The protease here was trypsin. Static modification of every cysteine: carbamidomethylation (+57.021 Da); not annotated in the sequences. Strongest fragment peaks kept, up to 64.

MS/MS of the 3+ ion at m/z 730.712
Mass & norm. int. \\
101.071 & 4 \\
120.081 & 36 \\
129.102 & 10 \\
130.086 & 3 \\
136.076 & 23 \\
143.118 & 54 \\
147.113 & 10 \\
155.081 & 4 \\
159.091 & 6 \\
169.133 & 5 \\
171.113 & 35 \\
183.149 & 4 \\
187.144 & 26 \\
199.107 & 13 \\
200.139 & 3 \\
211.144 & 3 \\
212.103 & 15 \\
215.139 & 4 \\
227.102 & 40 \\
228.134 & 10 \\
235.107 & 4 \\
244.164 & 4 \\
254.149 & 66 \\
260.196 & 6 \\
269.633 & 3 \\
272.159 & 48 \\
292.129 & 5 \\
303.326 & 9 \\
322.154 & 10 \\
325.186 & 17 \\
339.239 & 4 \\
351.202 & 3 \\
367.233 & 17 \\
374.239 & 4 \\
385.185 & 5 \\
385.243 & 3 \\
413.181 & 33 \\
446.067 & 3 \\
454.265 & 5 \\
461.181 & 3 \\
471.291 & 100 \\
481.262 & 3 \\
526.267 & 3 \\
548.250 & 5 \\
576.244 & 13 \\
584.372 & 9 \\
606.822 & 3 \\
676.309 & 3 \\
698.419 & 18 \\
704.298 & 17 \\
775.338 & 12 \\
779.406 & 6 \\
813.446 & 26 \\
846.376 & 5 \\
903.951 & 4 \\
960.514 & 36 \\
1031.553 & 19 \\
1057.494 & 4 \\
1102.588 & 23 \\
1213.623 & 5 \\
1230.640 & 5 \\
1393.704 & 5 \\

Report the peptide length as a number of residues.
A total of 19 residues.

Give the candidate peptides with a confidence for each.
1. AVTIPEWYQAAFDNLPNLK - 99%

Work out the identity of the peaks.
147.113 y1, 260.196 y2, 374.239 y3, 471.291 y4, 584.372 y5, 698.419 y6, 813.446 y7, 960.514 y8, 1031.553 y9, 1102.588 y10, 1393.704 y12, 171.113 b2, 272.159 b3, 385.243 b4, 129.102 y1-H2O, 130.086 y1-NH3, 454.265 y4-NH3, 1213.623 y11-NH3, 606.822 y11-H2O++, 254.149 b3-H2O, 367.233 b4-H2O, 779.406 b7-H2O, 143.118 a2, 244.164 a3, 183.149 int IP-CO, 187.144 int TI-CO, 199.107 int PE-CO, 200.139 int NL-CO, 211.144 int IP, 212.103 int PN, 215.139 int TI, 227.102 int PE, 228.134 int NL, 292.129 int YQ, 325.186 int NLP, 413.181 int PEW, 526.267 int IPEW, 576.244 int PEWY, 704.298 int PEWYQ, 775.338 int PEWYQA, 101.071 imm. Q, 120.081 imm. F, 136.076 imm. Y, 159.091 imm. W

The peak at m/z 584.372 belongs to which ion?
m/z 584.372 is labelled y5, which refers to the last 5 residues (LPNLK), charge 1+.

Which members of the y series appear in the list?
y1, y2, y3, y4, y5, y6, y7, y8, y9, y10 and y12.